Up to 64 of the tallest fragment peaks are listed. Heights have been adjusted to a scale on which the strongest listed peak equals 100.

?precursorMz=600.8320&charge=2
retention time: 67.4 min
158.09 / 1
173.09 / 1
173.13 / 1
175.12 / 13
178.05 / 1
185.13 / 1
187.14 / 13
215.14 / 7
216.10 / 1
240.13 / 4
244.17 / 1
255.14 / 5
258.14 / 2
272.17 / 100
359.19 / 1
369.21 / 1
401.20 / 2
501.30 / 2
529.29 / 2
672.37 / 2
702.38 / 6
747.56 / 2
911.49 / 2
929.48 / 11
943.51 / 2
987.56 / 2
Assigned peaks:
158.09 → y(1)-NH3
173.09 → internal-TA
175.12 → y(1)
185.13 → internal-AL
187.14 → internal-IT-CO
215.14 → internal-IT
240.13 → b(2)-H2O
255.14 → y(2)-NH3
258.14 → b(2)
272.17 → y(2)
359.19 → b(3)
401.20 → internal-ETGI
501.30 → a(5)
529.29 → b(5)
672.37 → y(6)
911.49 → b(9)-H2O
929.48 → b(9)
943.51 → y(9)
Peptide call: KETGITALDPR
Probability correct: 0.99
Other contenders: n/a
Molecular formula: C51H89N15O18
Calculated monoisotopic mass: 1199.6510 Da
Mass error: -1.3 ppm
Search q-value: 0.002
Observed mass: 1199.649 Da

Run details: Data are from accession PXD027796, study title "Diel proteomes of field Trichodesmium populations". Hand-picked colonies rinsed in filtered seawater, collected on 0.2 µm filters and flash frozen; SDS protein extraction, tube-gel trypsin digestion; 4 h C18 nanoLC gradient on a Q Exactive HF, MS1 m/z 380-1280, data-dependent acquisition. Recorded for this sample: organism: Trichodesmium; material: colonies of mixed morphology; setting: open ocean surface, subtropical Atlantic; extract: SDS protein extract, tryptic digest. Enzymatic digestion was performed using trypsin. The experiment used Q Exactive HF as its mass spectrometer.